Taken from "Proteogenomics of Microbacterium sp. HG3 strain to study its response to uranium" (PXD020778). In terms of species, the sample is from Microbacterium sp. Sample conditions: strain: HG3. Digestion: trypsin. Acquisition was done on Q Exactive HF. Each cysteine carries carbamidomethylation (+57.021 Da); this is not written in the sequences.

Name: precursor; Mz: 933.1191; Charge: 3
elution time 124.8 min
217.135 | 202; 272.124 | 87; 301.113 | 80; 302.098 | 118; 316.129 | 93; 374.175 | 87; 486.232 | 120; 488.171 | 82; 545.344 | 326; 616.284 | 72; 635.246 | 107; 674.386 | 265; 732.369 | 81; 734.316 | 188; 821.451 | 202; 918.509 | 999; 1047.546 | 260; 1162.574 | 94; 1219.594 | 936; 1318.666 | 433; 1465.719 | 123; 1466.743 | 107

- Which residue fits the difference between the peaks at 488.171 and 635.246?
  Between the peaks lies a gap of 147.075, matching phenylalanine (F), for which the residue mass is 147.068.

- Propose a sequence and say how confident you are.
  GDEWFVLGGGSNLFVGDEPFEGTVIR - firm

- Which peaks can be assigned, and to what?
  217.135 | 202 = unassigned; 272.124 | 87 = int VGD; 301.113 | 80 = unassigned; 302.098 | 118 = b3; 316.129 | 93 = int EW; 374.175 | 87 = unassigned; 486.232 | 120 = unassigned; 488.171 | 82 = b4; 545.344 | 326 = y5; 616.284 | 72 = unassigned; 635.246 | 107 = b5; 674.386 | 265 = y6; 732.369 | 81 = unassigned; 734.316 | 188 = b6; 821.451 | 202 = y7; 918.509 | 999 = y8; 1047.546 | 260 = y9; 1162.574 | 94 = y10; 1219.594 | 936 = y11; 1318.666 | 433 = y12; 1465.719 | 123 = y13; 1466.743 | 107 = unassigned